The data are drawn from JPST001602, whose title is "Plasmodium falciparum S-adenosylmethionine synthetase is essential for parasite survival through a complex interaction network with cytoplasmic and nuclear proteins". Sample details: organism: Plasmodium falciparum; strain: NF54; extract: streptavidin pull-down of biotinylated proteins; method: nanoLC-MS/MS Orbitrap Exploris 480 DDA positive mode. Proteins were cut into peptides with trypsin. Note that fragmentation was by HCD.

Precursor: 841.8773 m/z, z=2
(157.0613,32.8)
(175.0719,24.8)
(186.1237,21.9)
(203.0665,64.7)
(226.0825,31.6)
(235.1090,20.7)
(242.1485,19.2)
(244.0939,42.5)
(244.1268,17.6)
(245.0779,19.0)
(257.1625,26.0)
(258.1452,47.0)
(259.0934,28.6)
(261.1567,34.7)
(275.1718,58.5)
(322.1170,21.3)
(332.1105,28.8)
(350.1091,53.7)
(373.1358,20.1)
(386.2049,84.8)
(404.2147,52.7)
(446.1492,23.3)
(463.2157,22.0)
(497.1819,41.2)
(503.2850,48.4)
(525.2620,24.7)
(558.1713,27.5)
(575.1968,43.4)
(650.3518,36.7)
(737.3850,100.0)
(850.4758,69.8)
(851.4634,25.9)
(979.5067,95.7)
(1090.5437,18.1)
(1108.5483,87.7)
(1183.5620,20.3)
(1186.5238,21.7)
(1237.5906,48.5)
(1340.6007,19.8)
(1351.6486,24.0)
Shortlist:
1) SDENEEELSFVEQK, very strong
Modifications: none | Error: +4.8 ppm | Intensity explained: 76% | Bonds covered: 11 of 13 | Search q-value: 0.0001 | Precursor neutral mass: 1681.740 Da
Assigned peaks: {"175.0719": "a2", "203.0665": "b2", "226.0825": "internal EN-H2O", "235.1090": "internal SF", "244.0939": "internal EN", "245.0779": "internal DE", "257.1625": "y2-H2O", "258.1452": "y2-NH3", "259.0934": "internal EE", "275.1718": "y2", "332.1105": "b3", "373.1358": "internal ENE", "386.2049": "y3-H2O", "404.2147": "y3", "446.1492": "b4", "503.2850": "y4", "558.1713": "b5-NH3", "575.1968": "b5", "650.3518": "y5", "737.3850": "y6", "850.4758": "y7", "979.5067": "y8", "1090.5437": "y9-H2O", "1108.5483": "y9", "1237.5906": "y10", "1351.6486": "y11"}